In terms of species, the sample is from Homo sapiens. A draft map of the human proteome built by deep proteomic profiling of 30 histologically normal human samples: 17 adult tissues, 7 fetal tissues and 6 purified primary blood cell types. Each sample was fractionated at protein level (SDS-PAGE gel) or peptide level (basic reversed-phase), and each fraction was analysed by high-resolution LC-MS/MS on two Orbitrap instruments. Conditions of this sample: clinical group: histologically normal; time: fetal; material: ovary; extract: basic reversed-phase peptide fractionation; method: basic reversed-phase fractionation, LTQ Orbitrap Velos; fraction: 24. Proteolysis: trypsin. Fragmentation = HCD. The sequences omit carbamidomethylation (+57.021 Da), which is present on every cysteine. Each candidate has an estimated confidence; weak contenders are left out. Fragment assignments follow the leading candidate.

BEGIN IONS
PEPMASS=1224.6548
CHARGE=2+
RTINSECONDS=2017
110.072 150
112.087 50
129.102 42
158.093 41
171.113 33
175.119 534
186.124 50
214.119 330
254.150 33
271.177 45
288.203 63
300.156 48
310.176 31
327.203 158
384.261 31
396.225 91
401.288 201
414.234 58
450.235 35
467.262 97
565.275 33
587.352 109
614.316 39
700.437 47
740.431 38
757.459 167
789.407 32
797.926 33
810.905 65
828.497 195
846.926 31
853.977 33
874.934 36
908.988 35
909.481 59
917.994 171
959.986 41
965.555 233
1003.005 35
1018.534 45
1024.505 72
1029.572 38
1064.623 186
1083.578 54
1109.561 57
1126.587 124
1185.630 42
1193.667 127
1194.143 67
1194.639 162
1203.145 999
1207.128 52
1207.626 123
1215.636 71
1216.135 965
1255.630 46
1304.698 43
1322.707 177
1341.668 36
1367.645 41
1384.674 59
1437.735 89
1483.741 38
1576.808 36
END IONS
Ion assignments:
y1	175.119
y2	288.203
y3	401.288
y5	587.352
y6	700.437
y7	757.459
y8	828.497
y9	965.555
y10	1064.623
y11	1193.667
y12	1322.707
y13	1437.735
y16(2+)	917.994
b2	214.119
b3	327.203
b4	414.234
b6	614.316
b10	1126.587
b11	1255.630
b12	1384.674
b13	1483.741
b14(2+)	810.905
b16(2+)	874.934
b18(2+)	959.986
b19(2+)	1024.505
y1-NH3	158.093
y2-NH3	271.177
y3-NH3	384.261
y7-NH3	740.431
y12-H2O	1304.698
y14-NH3	1576.808
y16-H2O(2+)	908.988
y16-NH3(2+)	909.481
b4-H2O	396.225
b5-H2O	467.262
b10-NH3	1109.561
b12-NH3	1367.645
a2	186.124
prec-H2O(2+)	1215.636
prec-NH3(2+)	1216.135
int GL	171.113
int LGE	300.156
imm(H)	110.072
imm(R-NH3)	112.087
Sequences that fit:
- [Carbamyl]-AVLSAEQLRDEEVHAGLGELLR: almost certain, 99%
Modifications: carbamylation on the N-terminus | Chemical formula: C104H174N32O36 | Error: +7.4 ppm | Bonds covered: 17 of 21 | Protein's organism: Homo sapiens